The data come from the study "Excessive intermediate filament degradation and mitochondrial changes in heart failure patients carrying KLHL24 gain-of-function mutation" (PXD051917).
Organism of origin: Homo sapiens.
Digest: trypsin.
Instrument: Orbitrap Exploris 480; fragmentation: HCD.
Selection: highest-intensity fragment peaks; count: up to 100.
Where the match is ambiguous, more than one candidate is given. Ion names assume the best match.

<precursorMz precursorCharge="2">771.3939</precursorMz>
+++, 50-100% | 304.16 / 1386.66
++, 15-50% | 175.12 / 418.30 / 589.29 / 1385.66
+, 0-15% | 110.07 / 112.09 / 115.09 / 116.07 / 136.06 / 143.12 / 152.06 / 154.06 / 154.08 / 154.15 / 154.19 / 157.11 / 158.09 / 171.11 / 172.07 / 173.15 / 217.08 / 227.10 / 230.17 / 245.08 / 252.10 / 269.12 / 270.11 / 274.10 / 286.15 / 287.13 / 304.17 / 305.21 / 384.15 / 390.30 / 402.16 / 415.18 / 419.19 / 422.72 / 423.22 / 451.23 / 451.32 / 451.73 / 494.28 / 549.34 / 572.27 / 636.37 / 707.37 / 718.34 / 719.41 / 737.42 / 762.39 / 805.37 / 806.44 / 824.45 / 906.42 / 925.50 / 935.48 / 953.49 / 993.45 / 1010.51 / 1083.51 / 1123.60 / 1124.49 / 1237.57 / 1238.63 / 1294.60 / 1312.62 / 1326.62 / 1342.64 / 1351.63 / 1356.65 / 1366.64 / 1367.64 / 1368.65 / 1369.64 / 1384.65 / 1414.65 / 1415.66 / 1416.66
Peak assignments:
ion	m/z
Imm-R-NH3	112.09
int(GI-CO)	143.12
y1-H2O	157.11
y1-NH3	158.09
int(GI)	171.11
y1	175.12
int(SE)	217.08
int(DE)	245.08
int(SEG)	274.10
y2-H2O	286.15
y2-NH3	287.13
y2	304.16
whole tag	305.21
a1	390.30
y3-NH3	402.16
int(EGID)	415.18
b1	418.30
y3	419.19
b2	549.34
y5-NH3	572.27
y5	589.29
b3	636.37
y6	718.34
b4-H2O	719.41
b4	737.42
precursor-H2O^2+	762.39
y7	805.37
b5-H2O	806.44
b5	824.45
y8	906.42
a6	925.50
b6-H2O	935.48
b6	953.49
y9	993.45
b7	1010.51
b8	1123.60
y10	1124.49
b9	1238.63
Potential peptides: {"[TMTpro]-LMSTSEGIDER": "99%"}
Mods: a TMTpro tag on the N-terminus; Calculated monoisotopic mass: 1540.7728 Da; Precursor mass error: +0.3 ppm; Share of listed intensity explained: 60%; Protein match: Unconventional myosin-XVIIIb (MYO18B, Q8IUG5); Position in protein: 1284-1294; Organism: Homo sapiens; Stretches of unproven order: none